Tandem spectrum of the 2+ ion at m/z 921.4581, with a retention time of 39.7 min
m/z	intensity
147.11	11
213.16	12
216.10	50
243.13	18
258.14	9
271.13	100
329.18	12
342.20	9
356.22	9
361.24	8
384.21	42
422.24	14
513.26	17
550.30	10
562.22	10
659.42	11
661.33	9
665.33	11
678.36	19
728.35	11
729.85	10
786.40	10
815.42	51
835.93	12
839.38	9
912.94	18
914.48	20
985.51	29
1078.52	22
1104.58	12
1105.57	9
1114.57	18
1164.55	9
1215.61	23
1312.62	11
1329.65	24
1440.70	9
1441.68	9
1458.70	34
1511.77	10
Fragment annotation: 147.11 is y1 +K | 422.24 is y3 +FQ | 550.30 is y4 +Q | 678.36 is y5 +Q | 815.42 is y6 +H | 914.48 is y7 +V | 985.51 is y8 +A | 1114.57 is y9 +E | 1215.61 is y10 +T | 1329.65 is y11 +N | 665.33 is y11 2+ | 1458.70 is y12 +E | 729.85 is y12 2+ | 786.40 is y13 2+ +I | 835.93 is y14 2+ +V | 271.13 is b2 +(ac)-EV | 384.21 is b3 +I | 513.26 is b4 +E | 728.35 is b6 +NT | 1164.55 is b10 | 258.14 is y2-NH3 | 661.33 is y5-NH3 | 1312.62 is y11-NH3 | 1440.70 is y12-H2O | 1441.68 is y12-NH3 | 839.38 is b7-H2O | 243.13 is a2 | 356.22 is a3 | 912.94 is parent-NH3 2+ | 213.16 is int VI | 216.10 is int NT | 342.20 is int VIE
Assignment: (ac)-EVIENTEAVHQQFQK
Assignment confidence: 99%
Other candidates: none in contention
PTMs: acetylation on the N-terminus | Molecular formula: C80H124N22O28 | Precursor mass error: +3.3 ppm | Share of listed intensity explained: 87% | Neutral mass: 1840.902 Da

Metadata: The sample originates from Homo sapiens. The proteins were cleaved with trypsin. Fragmentation by HCD.